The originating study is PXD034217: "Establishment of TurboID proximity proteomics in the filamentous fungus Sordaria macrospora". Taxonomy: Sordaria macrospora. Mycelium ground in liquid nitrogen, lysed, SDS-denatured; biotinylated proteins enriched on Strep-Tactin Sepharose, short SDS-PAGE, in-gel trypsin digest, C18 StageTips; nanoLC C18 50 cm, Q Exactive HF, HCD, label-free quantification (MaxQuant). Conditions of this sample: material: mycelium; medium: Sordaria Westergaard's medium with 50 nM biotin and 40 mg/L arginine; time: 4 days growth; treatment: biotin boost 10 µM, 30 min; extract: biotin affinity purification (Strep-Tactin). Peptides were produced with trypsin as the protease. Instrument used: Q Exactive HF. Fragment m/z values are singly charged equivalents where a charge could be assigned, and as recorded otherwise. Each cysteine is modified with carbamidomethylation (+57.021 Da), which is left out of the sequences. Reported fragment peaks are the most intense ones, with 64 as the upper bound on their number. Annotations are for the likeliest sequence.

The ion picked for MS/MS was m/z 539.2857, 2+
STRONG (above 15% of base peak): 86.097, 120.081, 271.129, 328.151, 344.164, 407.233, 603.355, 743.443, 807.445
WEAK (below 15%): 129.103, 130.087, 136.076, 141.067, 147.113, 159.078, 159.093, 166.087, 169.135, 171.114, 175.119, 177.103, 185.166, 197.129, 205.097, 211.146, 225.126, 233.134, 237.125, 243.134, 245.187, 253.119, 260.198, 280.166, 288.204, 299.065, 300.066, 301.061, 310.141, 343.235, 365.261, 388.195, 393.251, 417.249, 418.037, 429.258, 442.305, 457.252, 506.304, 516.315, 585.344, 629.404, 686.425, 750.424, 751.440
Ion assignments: 147.113 y(1) +K; 260.198 y(2) +I; 407.233 y(3) +M[+15.9949]; 506.304 y(4) +V; 603.355 y(5) +P; 750.424 y(6) +F; 807.445 y(7) +G; 271.129 b(2) +[+27.9949]-EI; 328.151 b(3) +G; 129.103 y(1)-H2O; 130.087 y(1)-NH3; 343.235 y(3)-CH4SO; 442.305 y(4)-CH4SO; 686.425 y(6)-CH4SO; 743.443 y(7)-CH4SO; 253.119 b(2)-H2O; 310.141 b(3)-H2O; 243.134 a(2); 169.135 internal PV-CO; 171.114 internal IG; 177.103 internal GF-CO; 197.129 internal PV; 205.097 internal GF; 344.164 internal PVM[+15.9949]; 457.252 internal PVM[+15.9949]I; 86.097 immonium L/I; 120.081 immonium F
Top candidate: [+27.9949]-EIGFPVM[+15.9949]IK (prob. 0.85); else anything else (prob. 0.15)
Modifications: formylation on the N-terminus and oxidation on M7
Molecular formula: C50H80N10O14S
Theoretical neutral mass: 1076.5576 Da
Share of listed intensity explained: 90%
Backbone bonds with an ion: 7 of 8
Protein's organism: Sordaria macrospora
Residues whose order the peaks leave open: E1-I2